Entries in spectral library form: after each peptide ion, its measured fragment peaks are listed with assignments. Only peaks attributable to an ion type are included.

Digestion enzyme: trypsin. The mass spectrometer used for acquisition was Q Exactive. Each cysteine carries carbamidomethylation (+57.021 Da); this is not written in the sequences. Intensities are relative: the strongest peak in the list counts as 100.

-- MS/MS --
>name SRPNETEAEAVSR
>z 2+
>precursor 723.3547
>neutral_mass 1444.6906
"m/z","RA","annotation"
"158.093","2","y1-NH3"
"175.120","5","y1"
"227.114","11","b2-NH3"
"244.141","4","b2"
"432.257","4","y4"
"814.363","2","b7"
"862.422","4","y8"
"885.393","1","b8"
"991.461","1","y9"
"1014.442","5","b9"
"1085.484","2","b10"
"1156.560","1","a11"
"1184.541","2","b11"
"1202.568","14","y11"
"1445.697","100","precursor"
How sure: 99%

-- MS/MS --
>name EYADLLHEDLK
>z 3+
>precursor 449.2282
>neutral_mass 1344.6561
"m/z","RA","annotation"
"102.056","5","a1"
"110.072","28","immonium H"
"129.103","23","y1-H2O"
"130.087","19","y1-NH3"
"136.076","100","immonium Y"
"147.113","31","y1"
"260.198","30","y2"
"265.119","11","a2"
"300.156","6","int(ADL)"
"364.126","10","int(HED-H2O)"
"375.225","6","y3"
"382.137","30","int(HED)"
"495.221","17","int(LHED)"
"504.267","10","y4"
"641.328","27","y5"
"754.412","14","y6"
How sure: 99%

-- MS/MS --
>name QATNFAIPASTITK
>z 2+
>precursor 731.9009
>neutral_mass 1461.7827
"m/z","RA","annotation"
"101.072","11","a1"
"120.082","13","immonium F"
"129.102","23","y1-H2O"
"130.087","9","y1-NH3"
"147.113","14","y1"
"169.098","15","int(PA)"
"172.108","16","a2"
"182.093","13","b2-H2O"
"183.077","12","b2-NH3"
"198.088","8","int(TN-H2O)"
"200.103","18","b2"
"216.099","20","int(TN)"
"238.120","8","int(PAS-H2O)"
"248.161","24","y2"
"256.129","13","int(PAS)"
"284.125","8","b3-NH3"
"333.156","12","int(NFA)"
"357.178","16","int(PAST)"
"363.165","12","int(TNF)"
"398.168","15","b4-NH3"
"442.267","11","y9-H2O 2+"
"470.261","11","int(PASTI)"
"545.237","35","b5-NH3"
"549.324","12","y5"
"615.287","17","b6-H2O"
"699.404","8","y7-H2O"
"717.416","100","y7"
"728.374","8","b7-H2O"
"830.496","16","y8"
"901.534","11","y9"
How sure: 99%